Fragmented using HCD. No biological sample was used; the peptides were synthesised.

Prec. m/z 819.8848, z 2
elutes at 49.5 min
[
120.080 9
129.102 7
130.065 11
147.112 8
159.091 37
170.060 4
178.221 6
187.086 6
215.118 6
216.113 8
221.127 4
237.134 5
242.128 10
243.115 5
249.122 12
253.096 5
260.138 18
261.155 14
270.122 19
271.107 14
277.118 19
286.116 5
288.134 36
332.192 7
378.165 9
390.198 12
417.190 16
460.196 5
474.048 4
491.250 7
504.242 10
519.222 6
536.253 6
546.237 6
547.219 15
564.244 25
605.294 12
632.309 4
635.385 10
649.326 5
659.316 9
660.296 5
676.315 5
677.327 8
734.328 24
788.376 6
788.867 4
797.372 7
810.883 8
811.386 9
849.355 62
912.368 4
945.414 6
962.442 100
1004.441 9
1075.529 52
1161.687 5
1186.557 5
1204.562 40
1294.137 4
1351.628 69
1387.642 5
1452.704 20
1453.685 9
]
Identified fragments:
imm F	120.080
y1-H2O	129.102
y1	147.112
imm W	159.091
int. TF-CO	221.127
int. TF	249.122
a2	260.138
y2	261.155
b2-H2O	270.122
int. FE	277.118
b2	288.134
int. TFE	378.165
y3	390.198
b3-H2O	417.190
int. TFEI	491.250
y4	504.242
a4	536.253
b4-H2O	546.237
b4	564.244
y5	605.294
b5-H2O	659.316
y11++	676.315
b5	677.327
y6	734.328
p-H2O++	810.883
p-H2O++ iso1	811.386
y7	849.355
y8-NH3	945.414
y8	962.442
y9	1075.529
y10-H2O	1186.557
y10	1204.562
y11	1351.628
Leading candidate: WTFEILDETNENK
Confidence: confident, 99%
Modified residues: none
Chemical formula: C73H107N17O26
Theoretical neutral mass: 1637.7573 Da
Precursor mass error: -1.4 ppm
Share of listed intensity explained: 76%
Neutral mass: 1637.755 Da
Order taken from the database: W1-T2